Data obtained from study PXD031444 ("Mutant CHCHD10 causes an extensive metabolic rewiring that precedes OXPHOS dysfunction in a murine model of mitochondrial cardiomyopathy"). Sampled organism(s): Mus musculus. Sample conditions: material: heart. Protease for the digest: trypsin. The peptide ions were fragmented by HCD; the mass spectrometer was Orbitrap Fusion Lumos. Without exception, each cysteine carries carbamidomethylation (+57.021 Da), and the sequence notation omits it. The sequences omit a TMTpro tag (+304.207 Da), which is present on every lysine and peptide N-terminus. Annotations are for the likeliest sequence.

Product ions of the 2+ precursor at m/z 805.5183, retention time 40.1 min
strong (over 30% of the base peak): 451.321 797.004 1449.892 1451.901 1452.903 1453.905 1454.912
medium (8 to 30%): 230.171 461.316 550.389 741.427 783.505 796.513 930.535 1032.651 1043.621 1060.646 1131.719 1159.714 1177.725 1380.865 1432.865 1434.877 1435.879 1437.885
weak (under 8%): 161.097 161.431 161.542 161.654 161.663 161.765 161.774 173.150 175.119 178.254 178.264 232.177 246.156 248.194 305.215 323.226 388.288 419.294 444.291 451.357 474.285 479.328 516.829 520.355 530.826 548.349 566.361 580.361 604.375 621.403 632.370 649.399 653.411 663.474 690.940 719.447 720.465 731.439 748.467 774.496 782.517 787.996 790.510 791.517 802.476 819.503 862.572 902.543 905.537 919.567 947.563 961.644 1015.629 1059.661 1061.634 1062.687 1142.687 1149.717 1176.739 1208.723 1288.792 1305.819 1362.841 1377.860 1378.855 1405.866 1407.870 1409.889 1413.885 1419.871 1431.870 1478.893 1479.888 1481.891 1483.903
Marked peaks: 797.004 precursor-NH3²⁺, 451.321 y1, 1159.714 b8, 1131.719 a8, 1032.651 a7, 550.389 y2, 1043.621 b7-NH3, 930.535 b6-NH3, 1060.646 b7, 796.513 precursor-H2O²⁺, 461.316 b1, 947.563 b6, 802.476 b5-NH3, 305.215 whole tag, 1142.687 b8-NH3, 663.474 y3, 731.439 b4-NH3, 474.285 b6²⁺, 862.572 y5, 530.826 b7²⁺, 819.503 b5, 1149.717 y8, 720.465 a4, 649.399 b3, 580.361 b8²⁺, 919.567 a6, 632.370 b3-NH3, 748.467 b4, 548.349 b2, 1062.687 y7, 621.403 a3, 961.644 y6, 566.361 y8-H2O²⁺, 520.355 a2
Proposed peptide: RSTVAQLVK (confidence 0.99)
Modifications: only the fixed ones | Formula: C59[13C]14H130N16[15N]4O19 | Calculated monoisotopic mass: 1609.0172 Da | Precursor mass error: +3.0 ppm | Cleavages seen: 8 of 8 | From protein: ATP synthase F(1) complex subunit alpha, mitochondrial (Atp5f1a, Q03265) | Position in protein: 253-261 | Taxon: Mus musculus | Neutral mass: 1609.022 Da